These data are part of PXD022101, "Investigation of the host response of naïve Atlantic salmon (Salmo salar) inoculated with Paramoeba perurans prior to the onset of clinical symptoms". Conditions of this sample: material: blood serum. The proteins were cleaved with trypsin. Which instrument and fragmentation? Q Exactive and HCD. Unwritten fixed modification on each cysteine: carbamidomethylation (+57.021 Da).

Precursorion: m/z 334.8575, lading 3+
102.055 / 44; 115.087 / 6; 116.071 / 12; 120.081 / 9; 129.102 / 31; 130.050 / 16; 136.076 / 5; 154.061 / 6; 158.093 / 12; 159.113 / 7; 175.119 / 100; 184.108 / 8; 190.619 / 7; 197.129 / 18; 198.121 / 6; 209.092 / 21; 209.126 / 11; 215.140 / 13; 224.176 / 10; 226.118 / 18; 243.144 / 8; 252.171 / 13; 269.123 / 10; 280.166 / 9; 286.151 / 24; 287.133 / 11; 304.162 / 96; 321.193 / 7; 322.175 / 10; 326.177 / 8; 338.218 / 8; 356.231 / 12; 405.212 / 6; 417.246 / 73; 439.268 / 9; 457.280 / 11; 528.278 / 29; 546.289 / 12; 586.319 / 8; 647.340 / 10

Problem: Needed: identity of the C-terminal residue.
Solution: R = arginine.

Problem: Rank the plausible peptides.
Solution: NKLTELER
Match probability: 99%
Runners-up: none close

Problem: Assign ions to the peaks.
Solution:
175.119	y1
304.162	y2
417.246	y3
209.126	y3^2
546.289	y4
647.340	y5
243.144	b2
356.231	b3
457.280	b4
586.319	b5
158.093	y1-17
286.151	y2-18
287.133	y2-17
528.278	y4-18
226.118	b2-17
338.218	b3-18
439.268	b4-18
197.129	internal-LT-18
215.140	internal-LT
102.055	E immonium

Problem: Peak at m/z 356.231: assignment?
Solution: m/z: 356.231 | Ion: b3 | Description: the first 3 residues (NKL), charge 1+